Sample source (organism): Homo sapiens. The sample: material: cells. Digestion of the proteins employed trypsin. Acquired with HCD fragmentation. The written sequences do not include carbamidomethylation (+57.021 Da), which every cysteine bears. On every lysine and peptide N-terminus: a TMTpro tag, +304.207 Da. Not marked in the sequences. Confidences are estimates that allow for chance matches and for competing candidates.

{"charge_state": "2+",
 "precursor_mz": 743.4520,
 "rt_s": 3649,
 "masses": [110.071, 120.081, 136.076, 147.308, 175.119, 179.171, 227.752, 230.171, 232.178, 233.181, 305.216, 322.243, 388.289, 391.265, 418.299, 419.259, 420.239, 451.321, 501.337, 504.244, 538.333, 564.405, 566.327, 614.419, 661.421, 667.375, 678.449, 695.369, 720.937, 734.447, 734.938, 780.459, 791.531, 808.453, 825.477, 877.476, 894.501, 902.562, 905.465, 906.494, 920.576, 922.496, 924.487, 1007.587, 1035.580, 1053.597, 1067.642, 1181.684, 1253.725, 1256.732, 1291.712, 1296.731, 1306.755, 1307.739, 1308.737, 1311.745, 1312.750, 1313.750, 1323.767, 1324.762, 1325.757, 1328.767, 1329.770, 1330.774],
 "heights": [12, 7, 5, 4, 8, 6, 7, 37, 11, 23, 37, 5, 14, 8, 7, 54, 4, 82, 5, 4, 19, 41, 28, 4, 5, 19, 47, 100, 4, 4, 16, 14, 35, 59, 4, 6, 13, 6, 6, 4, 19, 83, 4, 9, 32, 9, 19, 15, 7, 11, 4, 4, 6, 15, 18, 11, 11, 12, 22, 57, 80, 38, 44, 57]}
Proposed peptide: NFELNLK 99%
Theoretical neutral mass: 1484.8848 Da
Precursor mass error: +3.1 ppm
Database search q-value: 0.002
Species: Homo sapiens
Order not fixed by the main ion series: none
What each peak is: Imm-F at 120.08; cleaved tag at 305.22; a1 at 391.27; b1 at 419.26; y1 at 451.32; internal-FELN at 504.24; a2 at 538.33; y2 at 564.41; b2 at 566.33; y3-NH3 at 661.42; a3 at 667.38; y3 at 678.45; b3 at 695.37; prec-H2O++ at 734.45; prec-NH3++ at 734.94; a4 at 780.46; y4 at 791.53; b4 at 808.45; a5 at 894.50; y5-H2O at 902.56; b5-NH3 at 905.47; y5 at 920.58; b5 at 922.50; a6 at 1007.59; b6 at 1035.58; y6 at 1067.64